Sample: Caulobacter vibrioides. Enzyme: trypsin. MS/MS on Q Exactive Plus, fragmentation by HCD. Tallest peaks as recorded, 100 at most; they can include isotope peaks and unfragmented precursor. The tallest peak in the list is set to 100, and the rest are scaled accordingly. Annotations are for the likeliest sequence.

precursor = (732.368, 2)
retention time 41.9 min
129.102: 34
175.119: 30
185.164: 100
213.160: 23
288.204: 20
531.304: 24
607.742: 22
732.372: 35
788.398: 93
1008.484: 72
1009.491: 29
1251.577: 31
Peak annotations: 175.119 y1; 185.164 a2; 213.160 b2; 288.204 y2; 531.304 y4; 732.372 precursor++; 788.398 y7; 1008.484 y9; 1009.491 y9 M+1; 1251.577 y11
Top candidate: VLDQGYGAEGWIR
Probability: 0.99
Lower-ranked matches: nothing close
PTMs: none | Calculated monoisotopic mass: 1462.7205 Da | Bond coverage: 6 of 12 | From protein: Glutathionylspermidine synthase family (CCNA_02446, A0A0H3CAN6) | Protein's organism: Caulobacter vibrioides | Precursor neutral mass: 1462.721 Da | Order not shown by the fragments: V1-L2, D3-Q4, G5-Y6, G7-E9, G10-W11